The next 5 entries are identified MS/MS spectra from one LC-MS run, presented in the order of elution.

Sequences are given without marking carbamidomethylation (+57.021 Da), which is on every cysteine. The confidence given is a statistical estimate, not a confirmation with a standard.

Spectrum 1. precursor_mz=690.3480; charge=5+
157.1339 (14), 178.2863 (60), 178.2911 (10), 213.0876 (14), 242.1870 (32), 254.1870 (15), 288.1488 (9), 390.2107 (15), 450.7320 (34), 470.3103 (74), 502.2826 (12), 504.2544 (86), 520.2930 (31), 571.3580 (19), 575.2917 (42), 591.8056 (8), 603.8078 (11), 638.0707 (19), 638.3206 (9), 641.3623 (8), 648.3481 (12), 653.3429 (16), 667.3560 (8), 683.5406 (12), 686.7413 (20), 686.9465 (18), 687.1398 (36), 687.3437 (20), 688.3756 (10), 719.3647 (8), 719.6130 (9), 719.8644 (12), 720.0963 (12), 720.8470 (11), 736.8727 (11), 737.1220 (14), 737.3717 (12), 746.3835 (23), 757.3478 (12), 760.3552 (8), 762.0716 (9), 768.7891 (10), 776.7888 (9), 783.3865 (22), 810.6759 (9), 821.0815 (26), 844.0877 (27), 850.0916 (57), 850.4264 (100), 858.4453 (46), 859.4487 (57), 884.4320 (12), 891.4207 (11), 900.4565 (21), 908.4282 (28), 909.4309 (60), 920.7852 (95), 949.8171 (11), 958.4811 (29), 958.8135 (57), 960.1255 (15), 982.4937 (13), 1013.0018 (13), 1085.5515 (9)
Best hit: RLSLTPMGTQAHEWFQAHQQISPDLANSQR (prob. 0.90)
Error: +3.9 ppm
Taxon: Escherichia coli
Ion assignments:
157.1339 14 ?
178.2863 60 ?
178.2911 10 ?
213.0876 14 ?
242.1870 32 ?
254.1870 15 ?
288.1488 9 y5(2+)
390.2107 15 y3
450.7320 34 y8(2+)
470.3103 74 b4
502.2826 12 ?
504.2544 86 y4
520.2930 31 ?
571.3580 19 b5
575.2917 42 y5
591.8056 8 ?
603.8078 11 ?
638.0707 19 ?
638.3206 9 ?
641.3623 8 ?
648.3481 12 ?
653.3429 16 ?
667.3560 8 ?
683.5406 12 ?
686.7413 20 parent-H2O(5+)
686.9465 18 parent-NH3(5+)
687.1398 36 ?
687.3437 20 ?
688.3756 10 y6
719.3647 8 ?
719.6130 9 ?
719.8644 12 ?
720.0963 12 ?
720.8470 11 ?
736.8727 11 ?
737.1220 14 ?
737.3717 12 ?
746.3835 23 ?
757.3478 12 ?
760.3552 8 ?
762.0716 9 ?
768.7891 10 ?
776.7888 9 ?
783.3865 22 b20(3+)
810.6759 9 ?
821.0815 26 b21(3+)
844.0877 27 ?
850.0916 57 b22(3+)
850.4264 100 b22(3+) 13C
858.4453 46 ?
859.4487 57 ?
884.4320 12 ?
891.4207 11 ?
900.4565 21 y8
908.4282 28 ?
909.4309 60 ?
920.7852 95 b24(3+)
949.8171 11 ?
958.4811 29 b25(3+)
958.8135 57 b25(3+) 13C
960.1255 15 ?
982.4937 13 ?
1013.0018 13 ?
1085.5515 9 ?

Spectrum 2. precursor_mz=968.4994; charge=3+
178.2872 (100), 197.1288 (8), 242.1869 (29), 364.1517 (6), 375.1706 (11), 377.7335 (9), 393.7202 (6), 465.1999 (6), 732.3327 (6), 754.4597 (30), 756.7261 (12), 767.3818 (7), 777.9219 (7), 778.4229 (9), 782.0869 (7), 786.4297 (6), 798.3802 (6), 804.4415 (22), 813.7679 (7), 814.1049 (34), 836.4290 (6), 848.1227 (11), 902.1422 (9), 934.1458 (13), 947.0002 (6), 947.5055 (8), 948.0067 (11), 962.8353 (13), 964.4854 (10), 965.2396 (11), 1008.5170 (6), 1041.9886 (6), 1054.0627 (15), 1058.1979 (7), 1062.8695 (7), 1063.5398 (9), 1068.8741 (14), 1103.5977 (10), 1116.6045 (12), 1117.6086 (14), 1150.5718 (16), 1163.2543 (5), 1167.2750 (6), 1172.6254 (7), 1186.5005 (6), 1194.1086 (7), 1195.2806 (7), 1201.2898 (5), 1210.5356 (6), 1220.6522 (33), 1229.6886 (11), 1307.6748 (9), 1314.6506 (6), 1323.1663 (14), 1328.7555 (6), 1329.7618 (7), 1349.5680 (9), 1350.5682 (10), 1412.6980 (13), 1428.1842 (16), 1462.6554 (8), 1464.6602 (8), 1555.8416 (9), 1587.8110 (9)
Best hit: AEYTPHVDTGDYIIVLNADKVAVTGNK (prob. 0.90)
Error: +1.8 ppm
Taxon: Escherichia coli
Ion assignments:
178.2872 100 ?
197.1288 8 ?
242.1869 29 ?
364.1517 6 b3
375.1706 11 ?
377.7335 9 ?
393.7202 6 ?
465.1999 6 b4
732.3327 6 ?
754.4597 30 ?
756.7261 12 ?
767.3818 7 ?
777.9219 7 ?
778.4229 9 ?
782.0869 7 ?
786.4297 6 ?
798.3802 6 b7
804.4415 22 ?
813.7679 7 ?
814.1049 34 ?
836.4290 6 ?
848.1227 11 ?
902.1422 9 ?
934.1458 13 ?
947.0002 6 ?
947.5055 8 ?
948.0067 11 ?
962.8353 13 ?
964.4854 10 ?
965.2396 11 ?
1008.5170 6 ?
1041.9886 6 ?
1054.0627 15 ?
1058.1979 7 ?
1062.8695 7 ?
1063.5398 9 ?
1068.8741 14 ?
1103.5977 10 ?
1116.6045 12 y11
1117.6086 14 y11 13C
1150.5718 16 ?
1163.2543 5 ?
1167.2750 6 ?
1172.6254 7 ?
1186.5005 6 b11
1194.1086 7 ?
1195.2806 7 ?
1201.2898 5 ?
1210.5356 6 ?
1220.6522 33 ?
1229.6886 11 y12
1307.6748 9 ?
1314.6506 6 ?
1323.1663 14 ?
1328.7555 6 y13
1329.7618 7 y13 13C
1349.5680 9 b12
1350.5682 10 b12 13C
1412.6980 13 ?
1428.1842 16 ?
1462.6554 8 b13
1464.6602 8 ?
1555.8416 9 ?
1587.8110 9 ?

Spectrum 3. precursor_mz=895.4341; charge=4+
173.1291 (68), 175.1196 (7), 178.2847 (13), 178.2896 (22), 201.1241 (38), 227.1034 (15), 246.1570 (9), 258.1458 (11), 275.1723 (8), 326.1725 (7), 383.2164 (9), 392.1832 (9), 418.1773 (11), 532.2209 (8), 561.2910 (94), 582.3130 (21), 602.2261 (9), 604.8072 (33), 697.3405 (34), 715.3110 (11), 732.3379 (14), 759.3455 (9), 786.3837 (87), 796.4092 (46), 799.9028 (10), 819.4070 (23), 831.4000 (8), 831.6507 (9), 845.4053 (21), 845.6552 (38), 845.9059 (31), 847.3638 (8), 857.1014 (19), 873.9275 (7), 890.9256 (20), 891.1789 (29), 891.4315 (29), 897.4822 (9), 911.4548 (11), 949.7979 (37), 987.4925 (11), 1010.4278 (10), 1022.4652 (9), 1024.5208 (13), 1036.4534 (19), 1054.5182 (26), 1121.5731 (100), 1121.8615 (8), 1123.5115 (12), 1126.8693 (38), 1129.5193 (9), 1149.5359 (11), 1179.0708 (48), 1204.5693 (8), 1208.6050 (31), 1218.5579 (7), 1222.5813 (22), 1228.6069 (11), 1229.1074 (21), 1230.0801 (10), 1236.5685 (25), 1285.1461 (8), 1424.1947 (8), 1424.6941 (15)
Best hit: SLGCSNIDYLVPNRFEDGYGLSPEVVDQAHAR (prob. 0.99)
Error: +4.9 ppm
Taxon: Escherichia coli
Ion assignments:
173.1291 68 a2
175.1196 7 y1
178.2847 13 ?
178.2896 22 ?
201.1241 38 b2
227.1034 15 internal PE
246.1570 9 y2
258.1458 11 b3
275.1723 8 ?
326.1725 7 internal PEV
383.2164 9 y3
392.1832 9 internal IDY
418.1773 11 b4
532.2209 8 ?
561.2910 94 y10(2+)
582.3130 21 y5
602.2261 9 b6-NH3
604.8072 33 y11(2+)
697.3405 34 y6
715.3110 11 b7-NH3
732.3379 14 b7
759.3455 9 internal PNRFED
786.3837 87 y21(3+)
796.4092 46 y7
799.9028 10 y15(2+)
819.4070 23 y22(3+)
831.4000 8 ?
831.6507 9 ?
845.4053 21 y30(4+)
845.6552 38 y30(4+) 13C
845.9059 31 y30(4+) 13C2
847.3638 8 b8
857.1014 19 y23(3+)
873.9275 7 ?
890.9256 20 parent-H2O(4+)
891.1789 29 parent-NH3(4+)
891.4315 29 parent-NH3(4+) 13C
897.4822 9 ?
911.4548 11 y24(3+)
949.7979 37 y25(3+)
987.4925 11 y26(3+)
1010.4278 10 b9
1022.4652 9 ?
1024.5208 13 y9
1036.4534 19 ?
1054.5182 26 y28(3+)
1121.5731 100 y10
1121.8615 8 ?
1123.5115 12 b10
1126.8693 38 y30(3+)
1129.5193 9 b20(2+)
1149.5359 11 ?
1179.0708 48 y21(2+)
1204.5693 8 b11-H2O
1208.6050 31 y11
1218.5579 7 ?
1222.5813 22 b11
1228.6069 11 y22(2+)
1229.1074 21 y22(2+) 13C
1230.0801 10 ?
1236.5685 25 ?
1285.1461 8 y23(2+)
1424.1947 8 y25(2+)
1424.6941 15 y25(2+) 13C

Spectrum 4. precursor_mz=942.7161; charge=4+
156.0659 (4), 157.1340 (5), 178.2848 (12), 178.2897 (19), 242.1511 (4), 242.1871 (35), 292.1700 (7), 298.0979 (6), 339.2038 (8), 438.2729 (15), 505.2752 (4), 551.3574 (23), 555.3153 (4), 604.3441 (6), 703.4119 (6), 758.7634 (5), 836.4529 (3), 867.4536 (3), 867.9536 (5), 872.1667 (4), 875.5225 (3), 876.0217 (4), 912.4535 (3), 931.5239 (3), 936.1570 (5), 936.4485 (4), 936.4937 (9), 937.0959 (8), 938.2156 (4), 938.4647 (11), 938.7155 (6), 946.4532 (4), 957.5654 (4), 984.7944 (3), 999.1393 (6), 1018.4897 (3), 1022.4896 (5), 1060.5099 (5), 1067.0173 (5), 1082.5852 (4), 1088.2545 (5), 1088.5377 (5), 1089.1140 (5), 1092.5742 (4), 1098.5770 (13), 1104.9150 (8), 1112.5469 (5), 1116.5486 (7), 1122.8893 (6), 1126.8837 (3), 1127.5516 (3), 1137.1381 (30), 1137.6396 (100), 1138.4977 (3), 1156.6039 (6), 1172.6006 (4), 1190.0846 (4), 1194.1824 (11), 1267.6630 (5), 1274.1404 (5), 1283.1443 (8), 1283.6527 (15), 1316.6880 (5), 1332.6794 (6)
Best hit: HTHLDIATITGGVAYMNHAEVFSENQDIVVATTGR (prob. 0.90)
Error: -0.5 ppm
Taxon: Escherichia coli
Ion assignments:
156.0659 4 ?
157.1340 5 ?
178.2848 12 ?
178.2897 19 ?
242.1511 4 ?
242.1871 35 ?
292.1700 7 ?
298.0979 6 ?
339.2038 8 ?
438.2729 15 ?
505.2752 4 y5
551.3574 23 ?
555.3153 4 ?
604.3441 6 y6
703.4119 6 y7
758.7634 5 ?
836.4529 3 ?
867.4536 3 ?
867.9536 5 ?
872.1667 4 ?
875.5225 3 ?
876.0217 4 ?
912.4535 3 ?
931.5239 3 y9
936.1570 5 ?
936.4485 4 ?
936.4937 9 ?
937.0959 8 ?
938.2156 4 parent-H2O(4+)
938.4647 11 parent-NH3(4+)
938.7155 6 parent-NH3(4+) 13C
946.4532 4 b26(3+)
957.5654 4 ?
984.7944 3 b27(3+)
999.1393 6 ?
1018.4897 3 ?
1022.4896 5 b28(3+)
1060.5099 5 ?
1067.0173 5 b20(2+)
1082.5852 4 ?
1088.2545 5 ?
1088.5377 5 b30(3+)
1089.1140 5 ?
1092.5742 4 ?
1098.5770 13 ?
1104.9150 8 ?
1112.5469 5 ?
1116.5486 7 b21(2+)
1122.8893 6 ?
1126.8837 3 ?
1127.5516 3 ?
1137.1381 30 ?
1137.6396 100 ?
1138.4977 3 ?
1156.6039 6 y11-NH3
1172.6006 4 ?
1190.0846 4 b22(2+)
1194.1824 11 ?
1267.6630 5 ?
1274.1404 5 ?
1283.1443 8 ?
1283.6527 15 ?
1316.6880 5 ?
1332.6794 6 ?

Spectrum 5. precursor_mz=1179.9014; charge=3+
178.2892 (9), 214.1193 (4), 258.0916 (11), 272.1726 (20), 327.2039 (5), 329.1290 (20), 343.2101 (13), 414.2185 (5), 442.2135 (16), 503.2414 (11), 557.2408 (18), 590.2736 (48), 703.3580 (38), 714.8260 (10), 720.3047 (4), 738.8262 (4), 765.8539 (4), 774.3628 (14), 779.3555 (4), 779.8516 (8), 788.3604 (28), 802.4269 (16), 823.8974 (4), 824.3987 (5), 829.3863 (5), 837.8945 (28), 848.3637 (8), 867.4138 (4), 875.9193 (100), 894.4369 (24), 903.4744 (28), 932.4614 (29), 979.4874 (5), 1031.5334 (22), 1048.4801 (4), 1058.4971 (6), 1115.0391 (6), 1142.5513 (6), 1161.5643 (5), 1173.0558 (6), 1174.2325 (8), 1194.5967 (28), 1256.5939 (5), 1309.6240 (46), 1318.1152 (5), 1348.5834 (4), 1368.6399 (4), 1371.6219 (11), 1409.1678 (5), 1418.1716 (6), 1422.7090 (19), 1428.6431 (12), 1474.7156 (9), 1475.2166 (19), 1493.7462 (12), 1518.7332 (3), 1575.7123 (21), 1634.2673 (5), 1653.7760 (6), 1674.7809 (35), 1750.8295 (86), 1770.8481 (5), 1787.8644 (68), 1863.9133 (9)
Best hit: VNLIGEHTDYNDGFVLPCAIDYQTVISCAPR (prob. 0.99)
Error: +3.4 ppm
Taxon: Escherichia coli
Ion assignments:
178.2892 9 ?
214.1193 4 b2
258.0916 11 internal PC
272.1726 20 y2
327.2039 5 b3
329.1290 20 internal PCA
343.2101 13 y3
414.2185 5 ?
442.2135 16 internal LPCA
503.2414 11 y4
557.2408 18 internal PCAID
590.2736 48 y5
703.3580 38 y6
714.8260 10 b13(2+)
720.3047 4 internal PCAIDY
738.8262 4 ?
765.8539 4 ?
774.3628 14 ?
779.3555 4 b14-H2O(2+)
779.8516 8 b14-NH3(2+)
788.3604 28 b14(2+)
802.4269 16 y7
823.8974 4 ?
824.3987 5 ?
829.3863 5 b15-NH3(2+)
837.8945 28 b15(2+)
848.3637 8 ?
867.4138 4 y15-NH3(2+)
875.9193 100 y15(2+)
894.4369 24 b16(2+)
903.4744 28 y8
932.4614 29 y16(2+)
979.4874 5 b9
1031.5334 22 y9
1048.4801 4 ?
1058.4971 6 b19(2+)
1115.0391 6 b20(2+)
1142.5513 6 b10
1161.5643 5 ?
1173.0558 6 ?
1174.2325 8 parent-NH3(3+)
1194.5967 28 y10
1256.5939 5 b11
1309.6240 46 y11
1318.1152 5 b23(2+)
1348.5834 4 ?
1368.6399 4 b24(2+)
1371.6219 11 b12
1409.1678 5 b25-H2O(2+)
1418.1716 6 b25(2+)
1422.7090 19 y12
1428.6431 12 b13
1474.7156 9 b26(2+)
1475.2166 19 b26(2+) 13C
1493.7462 12 y13
1518.7332 3 ?
1575.7123 21 b14
1634.2673 5 ?
1653.7760 6 y14
1674.7809 35 b15
1750.8295 86 y15
1770.8481 5 b16-NH3
1787.8644 68 b16
1863.9133 9 y16

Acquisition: Organism of origin: Escherichia coli. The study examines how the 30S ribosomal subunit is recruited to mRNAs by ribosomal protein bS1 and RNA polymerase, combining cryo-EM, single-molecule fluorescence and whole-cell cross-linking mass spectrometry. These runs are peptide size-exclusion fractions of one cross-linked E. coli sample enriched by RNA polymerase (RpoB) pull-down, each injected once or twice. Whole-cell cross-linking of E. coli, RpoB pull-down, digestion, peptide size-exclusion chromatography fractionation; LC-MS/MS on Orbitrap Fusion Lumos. Sample details: fraction: peptide SEC fraction 6. The proteins were cleaved with trypsin. Measured on Orbitrap Fusion Lumos (HCD).